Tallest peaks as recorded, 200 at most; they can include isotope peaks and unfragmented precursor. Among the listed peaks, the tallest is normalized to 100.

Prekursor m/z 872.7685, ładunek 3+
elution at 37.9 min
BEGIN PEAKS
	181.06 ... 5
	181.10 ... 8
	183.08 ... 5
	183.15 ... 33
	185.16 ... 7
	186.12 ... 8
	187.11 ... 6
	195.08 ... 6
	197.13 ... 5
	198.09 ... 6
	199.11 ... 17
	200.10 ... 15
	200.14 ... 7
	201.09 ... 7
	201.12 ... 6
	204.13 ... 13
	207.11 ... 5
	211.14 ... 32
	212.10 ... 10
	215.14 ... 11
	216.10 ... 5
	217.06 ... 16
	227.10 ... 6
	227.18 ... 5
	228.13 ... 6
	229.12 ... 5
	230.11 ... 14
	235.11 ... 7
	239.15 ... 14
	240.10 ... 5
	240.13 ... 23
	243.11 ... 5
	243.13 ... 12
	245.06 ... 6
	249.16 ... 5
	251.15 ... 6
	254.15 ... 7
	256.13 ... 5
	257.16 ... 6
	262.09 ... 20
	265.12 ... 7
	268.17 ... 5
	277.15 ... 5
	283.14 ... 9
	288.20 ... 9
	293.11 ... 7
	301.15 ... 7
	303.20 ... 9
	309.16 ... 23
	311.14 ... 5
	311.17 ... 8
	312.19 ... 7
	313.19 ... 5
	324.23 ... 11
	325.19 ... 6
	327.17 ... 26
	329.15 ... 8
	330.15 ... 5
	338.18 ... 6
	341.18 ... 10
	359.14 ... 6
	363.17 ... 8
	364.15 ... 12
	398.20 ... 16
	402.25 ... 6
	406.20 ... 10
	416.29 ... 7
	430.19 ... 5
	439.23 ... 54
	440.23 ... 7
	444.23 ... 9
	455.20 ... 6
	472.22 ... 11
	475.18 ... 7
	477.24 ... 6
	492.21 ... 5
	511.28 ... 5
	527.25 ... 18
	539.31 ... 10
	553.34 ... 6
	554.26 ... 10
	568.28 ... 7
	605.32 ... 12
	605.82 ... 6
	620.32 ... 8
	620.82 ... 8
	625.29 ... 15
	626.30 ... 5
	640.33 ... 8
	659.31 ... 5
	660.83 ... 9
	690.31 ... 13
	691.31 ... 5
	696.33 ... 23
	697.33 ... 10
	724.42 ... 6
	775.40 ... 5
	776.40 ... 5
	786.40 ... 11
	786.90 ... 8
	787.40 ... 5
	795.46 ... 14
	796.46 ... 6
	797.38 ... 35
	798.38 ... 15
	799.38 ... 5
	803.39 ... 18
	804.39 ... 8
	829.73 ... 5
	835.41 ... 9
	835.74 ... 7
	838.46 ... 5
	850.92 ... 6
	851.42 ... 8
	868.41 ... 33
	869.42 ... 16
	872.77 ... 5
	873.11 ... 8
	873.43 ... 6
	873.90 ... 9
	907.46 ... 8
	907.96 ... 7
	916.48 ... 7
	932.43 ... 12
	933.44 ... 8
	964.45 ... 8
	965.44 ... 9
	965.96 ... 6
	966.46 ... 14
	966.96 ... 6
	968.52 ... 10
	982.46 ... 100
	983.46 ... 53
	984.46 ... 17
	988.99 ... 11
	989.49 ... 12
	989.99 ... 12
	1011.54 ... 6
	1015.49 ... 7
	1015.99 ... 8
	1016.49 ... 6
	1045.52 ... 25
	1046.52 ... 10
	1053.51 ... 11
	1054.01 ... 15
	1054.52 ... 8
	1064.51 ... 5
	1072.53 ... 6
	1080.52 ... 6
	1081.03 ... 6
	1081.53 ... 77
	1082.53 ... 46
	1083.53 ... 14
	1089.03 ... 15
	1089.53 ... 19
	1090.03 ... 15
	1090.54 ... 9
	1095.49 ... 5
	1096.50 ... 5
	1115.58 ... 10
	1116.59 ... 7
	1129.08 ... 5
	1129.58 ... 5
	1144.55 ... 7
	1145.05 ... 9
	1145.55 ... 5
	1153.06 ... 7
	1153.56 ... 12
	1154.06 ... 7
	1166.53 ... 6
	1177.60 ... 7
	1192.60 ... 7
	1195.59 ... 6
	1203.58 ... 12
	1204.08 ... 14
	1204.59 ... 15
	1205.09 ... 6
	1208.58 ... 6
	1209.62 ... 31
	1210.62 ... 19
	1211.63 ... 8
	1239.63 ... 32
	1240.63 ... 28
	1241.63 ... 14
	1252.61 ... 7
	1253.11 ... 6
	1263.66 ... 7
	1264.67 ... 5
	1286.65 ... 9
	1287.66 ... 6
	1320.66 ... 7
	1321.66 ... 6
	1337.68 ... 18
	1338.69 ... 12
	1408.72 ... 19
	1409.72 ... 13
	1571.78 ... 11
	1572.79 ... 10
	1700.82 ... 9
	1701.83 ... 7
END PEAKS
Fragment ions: [(338.18, "y2"), (439.23, "y3"), (554.26, "y4"), (625.29, "y5"), (696.33, "y6"), (797.38, "y7"), (868.41, "y8"), (982.46, "y9"), (1081.53, "y10"), (1209.62, "y11"), (605.32, "y11++"), (1337.68, "y12"), (1408.72, "y13"), (1571.78, "y14"), (786.40, "y14++"), (1700.82, "y15"), (850.92, "y15++"), (907.46, "y16++"), (988.99, "y17++"), (1053.51, "y18++"), (1089.03, "y19++"), (1153.06, "y20++"), (1203.58, "y21++"), (211.14, "b2"), (312.19, "b3"), (511.28, "b5"), (640.33, "b6"), (803.39, "b7"), (916.48, "b8"), (1045.52, "b9"), (1208.58, "b10"), (964.45, "y9-H2O"), (965.44, "y9-NH3"), (1064.51, "y10-NH3"), (1192.60, "y11-NH3"), (1320.66, "y12-NH3"), (660.83, "y12-NH3++"), (1144.55, "y20-NH3++"), (183.15, "a2"), (775.40, "a7"), (872.77, "precursor+++"), (181.10, "internal-PT-H2O"), (183.08, "internal-AE-H2O"), (199.11, "internal-PT"), (200.10, "internal-QA"), (201.09, "internal-AE"), (207.11, "internal-YA-CO"), (212.10, "internal-TQ-H2O"), (215.14, "internal-LE-CO"), (230.11, "internal-TQ"), (235.11, "internal-YA"), (243.13, "internal-LE"), (249.16, "internal-YL-CO"), (257.16, "internal-QK"), (265.12, "internal-TY"), (277.15, "internal-YL"), (283.14, "internal-TQA-H2O"), (293.11, "internal-EY"), (301.15, "internal-TQA"), (309.16, "internal-PTQ-H2O"), (311.14, "internal-QAE-H2O"), (327.17, "internal-PTQ"), (329.15, "internal-QAE"), (363.17, "internal-YAQ"), (364.15, "internal-AEY"), (398.20, "internal-PTQA"), (406.20, "internal-EYL"), (430.19, "internal-TQAE"), (477.24, "internal-AEYL"), (492.21, "internal-QAEY"), (527.25, "internal-PTQAE"), (690.31, "internal-PTQAEY"), (605.82, "y11++ iso1"), (626.30, "y5 iso1"), (691.31, "internal-PTQAEY iso1"), (697.33, "y6 iso1"), (786.90, "y14++ iso1"), (787.40, "y14++ iso2"), (798.38, "y7 iso1"), (804.39, "b7 iso1"), (851.42, "y15++ iso1"), (869.42, "y8 iso1"), (873.11, "precursor+++ iso1"), (873.43, "precursor+++ iso2"), (907.96, "y16++ iso1"), (983.46, "y9 iso1"), (984.46, "y9 iso2"), (989.49, "y17++ iso1"), (989.99, "y17++ iso2"), (1046.52, "b9 iso1"), (1054.01, "y18++ iso1"), (1054.52, "y18++ iso2"), (1082.53, "y10 iso1"), (1083.53, "y10 iso2"), (1089.53, "y19++ iso1"), (1090.03, "y19++ iso2"), (1090.54, "y19++ iso3"), (1145.05, "y20-NH3++ iso1"), (1145.55, "y20-NH3++ iso2"), (1153.56, "y20++ iso1"), (1154.06, "y20++ iso2"), (1204.08, "y21++ iso1"), (1204.59, "y21++ iso2"), (1205.09, "y21++ iso3"), (1210.62, "y11 iso1"), (1211.63, "y11 iso2"), (1321.66, "y12-NH3 iso1"), (1338.69, "y12 iso1"), (1409.72, "y13 iso1"), (1572.79, "y14 iso1"), (1701.83, "y15 iso1")]
Top hit: IPTQAEYLEYAQKVNATAADTYR (confident)
Mods: none
Formula: C116H178N30O39
Precursor mass error: -1.2 ppm
Intensity explained: 68%
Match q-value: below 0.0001
Precursor neutral mass: 2615.284 Da

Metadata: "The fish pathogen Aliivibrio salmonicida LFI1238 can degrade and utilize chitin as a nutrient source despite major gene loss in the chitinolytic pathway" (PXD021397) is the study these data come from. Biological source: Aliivibrio salmonicida LFI1238. Sample conditions: strain: LFI1238; medium: minimal medium with 1% beta-chitin as sole carbon source; time: mid-exponential phase. The protein sample was treated with trypsin for digestion. Acquisition details: instrument Q Exactive, fragmentation HCD.